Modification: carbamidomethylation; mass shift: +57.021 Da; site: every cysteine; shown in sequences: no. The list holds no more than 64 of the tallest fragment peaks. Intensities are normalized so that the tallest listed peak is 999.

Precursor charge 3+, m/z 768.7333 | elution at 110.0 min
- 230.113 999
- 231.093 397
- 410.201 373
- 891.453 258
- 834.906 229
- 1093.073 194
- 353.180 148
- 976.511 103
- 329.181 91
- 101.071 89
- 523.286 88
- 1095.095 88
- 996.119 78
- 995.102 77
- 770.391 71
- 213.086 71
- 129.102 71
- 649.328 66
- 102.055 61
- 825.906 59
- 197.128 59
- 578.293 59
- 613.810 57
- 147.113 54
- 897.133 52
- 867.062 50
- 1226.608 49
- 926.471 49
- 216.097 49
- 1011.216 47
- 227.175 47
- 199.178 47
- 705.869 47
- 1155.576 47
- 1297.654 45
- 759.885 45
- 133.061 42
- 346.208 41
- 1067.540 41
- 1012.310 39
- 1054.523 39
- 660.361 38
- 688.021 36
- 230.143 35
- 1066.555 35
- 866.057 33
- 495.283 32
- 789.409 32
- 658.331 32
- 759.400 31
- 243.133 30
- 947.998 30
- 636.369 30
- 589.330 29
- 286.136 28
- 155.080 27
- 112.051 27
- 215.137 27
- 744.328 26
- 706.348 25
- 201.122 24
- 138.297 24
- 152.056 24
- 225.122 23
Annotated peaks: imm Q 101.071; imm E 102.055; y1-H2O 129.102; y1 147.113; a2 197.128; internal LI-CO 199.178; internal IE-CO 215.137; internal AGS 216.097; b2 225.122; internal LI 227.175; internal TQ 230.113; internal IE 243.133; y3-NH3 329.181; y3 346.208; b3 353.180; b4 410.201; b5 523.286; y11++ 578.293; y6 589.330; y12++ 613.810; b6 636.369; y13++ 649.328; y7 660.361; y14++ 705.869; y15++ 770.391; y8 789.409; y16-H2O++ 825.906; y16++ 834.906; y17++ 891.453; y9 926.471; y18++ 947.998; y19++ 976.511; y10 1054.523; y11 1155.576; y12 1226.608; y13 1297.654
Interpretation: (-17.03)-QIQGLIEELAATQHEAGSVAQK
Posterior probability: 99%
Runners-up: none
Mods: cyclisation to pyroglutamate on the N-terminus; Calculated monoisotopic mass: 2303.1757 Da; Explained intensity: 69%

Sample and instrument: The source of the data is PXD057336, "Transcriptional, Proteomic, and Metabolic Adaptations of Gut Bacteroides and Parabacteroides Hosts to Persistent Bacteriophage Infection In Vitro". Enzymatic digestion was performed using trypsin. Spectra from Orbitrap Exploris 480, fragmentation method HCD.